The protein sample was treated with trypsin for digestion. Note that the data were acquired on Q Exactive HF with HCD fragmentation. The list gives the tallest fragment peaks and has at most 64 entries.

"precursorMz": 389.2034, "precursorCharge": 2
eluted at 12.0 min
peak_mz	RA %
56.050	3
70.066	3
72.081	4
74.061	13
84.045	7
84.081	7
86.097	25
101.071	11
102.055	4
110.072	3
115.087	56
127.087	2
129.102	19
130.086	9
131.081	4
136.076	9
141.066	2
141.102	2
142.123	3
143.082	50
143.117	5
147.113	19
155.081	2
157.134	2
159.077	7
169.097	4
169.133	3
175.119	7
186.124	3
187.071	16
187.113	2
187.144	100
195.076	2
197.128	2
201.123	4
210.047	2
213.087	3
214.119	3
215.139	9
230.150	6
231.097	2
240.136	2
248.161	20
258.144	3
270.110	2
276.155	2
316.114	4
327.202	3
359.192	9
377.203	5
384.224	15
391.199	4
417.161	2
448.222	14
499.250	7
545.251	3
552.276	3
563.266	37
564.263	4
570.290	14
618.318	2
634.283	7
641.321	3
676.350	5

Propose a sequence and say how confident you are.
TLGEETK
Estimated confidence: 99%

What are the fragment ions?
74.061: a(1) | 84.045: imm E-H2O | 84.081: imm K-NH3 | 86.097: imm L/I | 102.055: imm E | 129.102: y(1)-H2O | 130.086: y(1)-NH3 | 147.113: y(1) | 159.077: GE-CO internal | 187.071: GE internal | 187.144: a(2) | 197.128: b(2)-H2O | 213.087: ET-H2O internal | 215.139: b(2) | 230.150: y(2)-H2O | 231.097: ET internal | 248.161: y(2) | 316.114: GEE internal | 359.192: y(3)-H2O | 377.203: y(3) | 417.161: GEET internal | 545.251: y(5)-H2O | 563.266: y(5) | 676.350: y(6)

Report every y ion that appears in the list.
y1, y2, y3, y5 and y6.

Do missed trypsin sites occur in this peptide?
None.